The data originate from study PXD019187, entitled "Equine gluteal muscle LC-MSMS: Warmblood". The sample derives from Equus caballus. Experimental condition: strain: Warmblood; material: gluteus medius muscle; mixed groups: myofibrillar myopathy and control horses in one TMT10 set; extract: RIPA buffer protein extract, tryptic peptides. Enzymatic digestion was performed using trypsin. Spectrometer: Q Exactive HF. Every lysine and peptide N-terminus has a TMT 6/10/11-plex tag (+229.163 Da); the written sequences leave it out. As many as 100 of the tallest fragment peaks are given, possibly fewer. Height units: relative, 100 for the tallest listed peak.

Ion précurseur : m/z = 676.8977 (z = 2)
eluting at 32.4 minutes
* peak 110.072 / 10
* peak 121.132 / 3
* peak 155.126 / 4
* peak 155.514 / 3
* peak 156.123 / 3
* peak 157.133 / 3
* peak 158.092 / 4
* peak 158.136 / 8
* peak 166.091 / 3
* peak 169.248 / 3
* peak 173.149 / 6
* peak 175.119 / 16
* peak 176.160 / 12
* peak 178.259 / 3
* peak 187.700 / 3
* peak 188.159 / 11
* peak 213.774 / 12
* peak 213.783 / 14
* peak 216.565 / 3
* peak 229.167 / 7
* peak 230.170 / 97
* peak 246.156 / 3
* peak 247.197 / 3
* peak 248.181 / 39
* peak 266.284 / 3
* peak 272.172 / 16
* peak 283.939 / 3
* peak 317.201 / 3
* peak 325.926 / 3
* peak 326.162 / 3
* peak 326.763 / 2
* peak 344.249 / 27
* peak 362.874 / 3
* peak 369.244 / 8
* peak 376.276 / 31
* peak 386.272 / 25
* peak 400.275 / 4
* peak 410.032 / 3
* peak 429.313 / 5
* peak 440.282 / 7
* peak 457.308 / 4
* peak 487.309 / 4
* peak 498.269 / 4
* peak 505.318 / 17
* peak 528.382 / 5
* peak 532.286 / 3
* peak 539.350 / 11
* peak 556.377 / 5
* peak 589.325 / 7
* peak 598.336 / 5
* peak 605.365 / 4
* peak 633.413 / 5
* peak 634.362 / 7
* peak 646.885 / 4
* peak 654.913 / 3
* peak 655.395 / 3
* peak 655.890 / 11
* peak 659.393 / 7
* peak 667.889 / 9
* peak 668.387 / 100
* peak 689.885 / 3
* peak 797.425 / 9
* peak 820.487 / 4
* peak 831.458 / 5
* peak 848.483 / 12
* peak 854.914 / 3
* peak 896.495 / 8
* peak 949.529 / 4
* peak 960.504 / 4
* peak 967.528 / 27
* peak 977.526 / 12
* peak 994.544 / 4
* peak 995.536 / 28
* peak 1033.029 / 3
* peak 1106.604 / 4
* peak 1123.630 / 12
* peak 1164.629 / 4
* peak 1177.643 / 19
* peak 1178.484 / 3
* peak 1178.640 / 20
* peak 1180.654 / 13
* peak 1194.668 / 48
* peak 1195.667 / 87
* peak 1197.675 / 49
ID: RAVYEEK 0.99
Elemental formula: C55[13C]8H103N13[15N]2O17 | Calculated monoisotopic mass: 1351.7865 Da | Precursor error: -4.2 ppm | Matched intensity: 41% | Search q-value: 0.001 | Protein: Titin (TTN, A0A5F5PKC5) | Order taken from the database: none
Matched peaks: 230.170: cleaved tag | 376.276: y1 | 386.272: b1 | 429.313: a2 | 440.282: b2-NH3 | 457.308: b2 | 487.309: y2-H2O | 505.318: y2 | 528.382: a3 | 539.350: b3-NH3 | 556.377: b3 | 634.362: y3 | 667.889: precursor-H2O++ | 668.387: precursor-NH3++ | 797.425: y4 | 820.487: a5 | 831.458: b5-NH3 | 848.483: b5 | 896.495: y5 | 949.529: a6 | 960.504: b6-NH3 | 967.528: y6 | 977.526: b6